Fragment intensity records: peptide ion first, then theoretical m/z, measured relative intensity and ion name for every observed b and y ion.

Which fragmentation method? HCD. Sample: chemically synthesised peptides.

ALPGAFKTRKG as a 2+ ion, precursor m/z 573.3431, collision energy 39
185.128 / 5 = b2, 204.134 / 4 = y2, 295.193 / 2 = y5++
360.235 / 3 = y3, 368.727 / 7 = y6++, 404.245 / 11 = y7++
432.756 / 31 = y8++, 461.283 / 22 = y4, 481.283 / 100 = y9++
537.825 / 2 = y10++, 589.378 / 26 = y5, 736.446 / 24 = y6
807.484 / 16 = y7, 864.505 / 45 = y8, 961.558 / 42 = y9

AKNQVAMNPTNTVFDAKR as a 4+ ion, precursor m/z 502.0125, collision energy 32
175.119 / 17 = y1, 187.629 / 9 = y3++, 200.139 / 8 = b2
221.624 / 1 = b4++, 245.143 / 3 = y4++, 271.158 / 5 = b5++
303.214 / 3 = y2, 306.677 / 5 = b6++, 314.182 / 4 = b3
318.677 / 9 = y5++, 368.211 / 3 = y6++, 372.197 / 1 = b7++
374.251 / 17 = y3, 383.540 / 30 = y10+++, 418.735 / 5 = y7++
421.554 / 1 = y11+++, 429.219 / 2 = b8++, 442.241 / 15 = b4
475.756 / 12 = y8++, 489.278 / 19 = y4, 526.280 / 19 = y9++
541.309 / 17 = b5, 574.807 / 100 = y10++, 612.346 / 36 = b6
631.828 / 19 = y11++, 636.346 / 65 = y5, 697.348 / 3 = y12++
732.867 / 3 = y13++, 735.415 / 18 = y6, 743.387 / 13 = b7
836.462 / 11 = y7, 857.430 / 5 = b8, 950.505 / 17 = y8
1051.553 / 9 = y9, 1148.606 / 4 = y10

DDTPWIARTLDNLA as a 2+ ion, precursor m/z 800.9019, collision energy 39
203.139 / 31 = y2, 231.061 / 100 = b2, 332.109 / 29 = b3
429.162 / 9 = b4, 615.241 / 8 = b5, 635.351 / 3 = y11++
802.442 / 38 = y7, 873.479 / 93 = y8, 955.463 / 8 = b8
986.563 / 75 = y9, 1056.511 / 8 = b9, 1169.595 / 12 = b10
1172.642 / 40 = y10, 1269.695 / 48 = y11, 1284.622 / 32 = b11
1398.665 / 17 = b12

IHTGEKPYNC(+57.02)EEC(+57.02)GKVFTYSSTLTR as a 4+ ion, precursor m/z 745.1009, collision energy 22
251.150 / 73 = b2, 276.167 / 2 = y2, 352.198 / 10 = b3
389.251 / 2 = y3, 414.217 / 4 = y7++, 490.298 / 4 = y4
520.762 / 2 = b9++, 538.262 / 2 = b5, 538.275 / 2 = y9++
577.330 / 8 = y5, 600.777 / 3 = b10++, 634.954 / 15 = b16+++
646.629 / 2 = y16+++, 664.362 / 20 = y6, 666.357 / 2 = b6
683.977 / 7 = b17+++, 684.644 / 10 = y17+++, 729.820 / 10 = b12++
771.349 / 4 = y19+++, 772.014 / 6 = b19+++, 801.024 / 5 = b20+++
809.835 / 4 = b13++, 824.904 / 5 = y14++, 827.426 / 15 = y7
838.346 / 4 = b14++, 876.069 / 12 = y22+++, 889.425 / 5 = y15++
902.393 / 8 = b15++, 909.751 / 100 = y23+++, 928.473 / 11 = y8
1075.542 / 13 = y9, 1156.520 / 3 = y19++, 1174.610 / 5 = y10

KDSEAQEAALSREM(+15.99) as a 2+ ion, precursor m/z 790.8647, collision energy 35
166.053 / 21 = y1, 244.129 / 100 = b2, 295.096 / 8 = y2
331.161 / 28 = b3, 430.193 / 1 = b8++, 451.197 / 17 = y3
460.204 / 36 = b4, 531.241 / 39 = b5, 538.229 / 58 = y4
643.820 / 14 = b12++, 651.313 / 49 = y5, 659.299 / 23 = b6
669.304 / 2 = y12++, 708.342 / 19 = b13++, 722.350 / 64 = y6
788.342 / 23 = b7, 793.387 / 89 = y7, 922.430 / 65 = y8
930.416 / 16 = b9, 1043.500 / 11 = b10, 1050.488 / 42 = y9
1121.526 / 34 = y10, 1130.532 / 3 = b11, 1250.568 / 9 = y11
1337.600 / 15 = y12, 1452.627 / 5 = y13

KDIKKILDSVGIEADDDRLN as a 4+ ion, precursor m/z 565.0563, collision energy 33
133.061 / 23 = y1, 244.129 / 10 = b2, 246.145 / 4 = y2
307.205 / 1 = b5++, 316.654 / 1 = y5++, 347.882 / 1 = b9+++
357.213 / 8 = b3, 363.747 / 1 = b6++, 374.167 / 4 = y6++
399.912 / 1 = b11+++, 402.246 / 14 = y3, 409.686 / 5 = y7++
420.289 / 2 = b7++, 437.606 / 1 = b12+++, 474.207 / 1 = y8++
477.803 / 2 = b8++, 480.620 / 1 = b13+++, 485.308 / 7 = b4
504.299 / 1 = b14+++, 517.273 / 40 = y4, 521.319 / 6 = b9++
570.853 / 12 = b10++, 599.364 / 100 = b11++, 613.403 / 2 = b5
632.300 / 48 = y5, 655.906 / 54 = b12++, 671.360 / 3 = b18+++
672.032 / 2 = y18+++, 720.427 / 28 = b13++, 726.487 / 3 = b6
747.327 / 49 = y6, 755.946 / 3 = b14++, 813.459 / 1 = b15++
818.364 / 33 = y7, 839.571 / 3 = b7, 947.406 / 7 = y8
954.598 / 4 = b8, 1041.630 / 1 = b9, 1140.699 / 1 = b10
1197.720 / 2 = b11